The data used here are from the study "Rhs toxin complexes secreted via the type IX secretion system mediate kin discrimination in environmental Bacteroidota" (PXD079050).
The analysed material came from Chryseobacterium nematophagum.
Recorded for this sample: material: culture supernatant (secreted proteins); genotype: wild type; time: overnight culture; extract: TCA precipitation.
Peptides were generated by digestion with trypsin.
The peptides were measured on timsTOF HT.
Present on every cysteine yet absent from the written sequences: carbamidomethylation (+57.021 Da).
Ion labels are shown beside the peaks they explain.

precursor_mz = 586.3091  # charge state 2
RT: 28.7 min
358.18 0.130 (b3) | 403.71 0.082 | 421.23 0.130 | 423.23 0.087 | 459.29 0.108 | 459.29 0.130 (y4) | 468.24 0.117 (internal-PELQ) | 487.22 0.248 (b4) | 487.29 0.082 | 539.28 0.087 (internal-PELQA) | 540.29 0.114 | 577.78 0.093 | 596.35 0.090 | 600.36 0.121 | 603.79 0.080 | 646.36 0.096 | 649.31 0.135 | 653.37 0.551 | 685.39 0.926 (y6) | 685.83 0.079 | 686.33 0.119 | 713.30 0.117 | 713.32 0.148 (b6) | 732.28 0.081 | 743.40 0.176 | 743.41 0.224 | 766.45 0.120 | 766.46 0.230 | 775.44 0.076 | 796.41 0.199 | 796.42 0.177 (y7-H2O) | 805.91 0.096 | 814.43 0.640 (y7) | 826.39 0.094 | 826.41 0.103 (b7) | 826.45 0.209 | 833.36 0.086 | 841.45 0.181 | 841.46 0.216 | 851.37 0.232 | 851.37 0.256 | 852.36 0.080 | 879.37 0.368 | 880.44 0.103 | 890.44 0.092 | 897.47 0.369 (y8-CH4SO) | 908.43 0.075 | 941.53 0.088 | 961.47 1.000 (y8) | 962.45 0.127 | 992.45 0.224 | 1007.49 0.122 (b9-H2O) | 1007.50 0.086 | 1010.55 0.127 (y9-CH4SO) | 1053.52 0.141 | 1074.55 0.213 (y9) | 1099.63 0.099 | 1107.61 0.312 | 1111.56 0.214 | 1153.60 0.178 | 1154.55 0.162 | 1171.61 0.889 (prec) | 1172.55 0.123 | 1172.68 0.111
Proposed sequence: PIM[Oxidation]EPELQAK
Probability: 99%
Elemental formula: C51H86N12O17S
Explained intensity: 43%
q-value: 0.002
Termini: one end was not made by the enzyme